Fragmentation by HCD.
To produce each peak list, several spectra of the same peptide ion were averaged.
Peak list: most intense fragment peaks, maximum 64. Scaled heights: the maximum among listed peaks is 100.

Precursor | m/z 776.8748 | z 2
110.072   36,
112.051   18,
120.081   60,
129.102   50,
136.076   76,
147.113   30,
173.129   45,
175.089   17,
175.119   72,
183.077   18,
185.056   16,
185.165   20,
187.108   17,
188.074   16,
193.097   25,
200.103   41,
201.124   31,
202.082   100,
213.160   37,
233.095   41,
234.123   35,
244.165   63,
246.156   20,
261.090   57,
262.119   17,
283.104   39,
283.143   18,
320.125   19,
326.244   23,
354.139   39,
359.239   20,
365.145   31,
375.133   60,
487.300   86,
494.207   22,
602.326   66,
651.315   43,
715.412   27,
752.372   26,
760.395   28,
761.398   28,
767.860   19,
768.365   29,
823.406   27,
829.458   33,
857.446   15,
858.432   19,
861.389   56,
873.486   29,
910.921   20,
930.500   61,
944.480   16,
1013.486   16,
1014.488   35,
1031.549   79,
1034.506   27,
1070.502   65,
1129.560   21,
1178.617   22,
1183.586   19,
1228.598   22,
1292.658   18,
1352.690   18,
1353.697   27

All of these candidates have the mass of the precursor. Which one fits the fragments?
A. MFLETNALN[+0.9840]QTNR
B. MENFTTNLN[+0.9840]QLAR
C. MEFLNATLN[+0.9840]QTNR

The answer is B, MENFTTNLN[+0.9840]QLAR. Matched b and y fragment ions: 1 for A, 13 for B and 3 for C.

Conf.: 0.99
Annotated peaks: 175.119 [y1], 246.156 [y2], 359.239 [y3], 487.300 [y4], 602.326 [y5], 715.412 [y6], 829.458 [y7], 930.500 [y8], 1031.549 [y9], 1178.617 [y10], 1292.658 [y11], 261.090 [b2], 375.133 [b3], 233.095 [a2], 768.365 [precursor-NH3 2+], 120.081 [imm. F]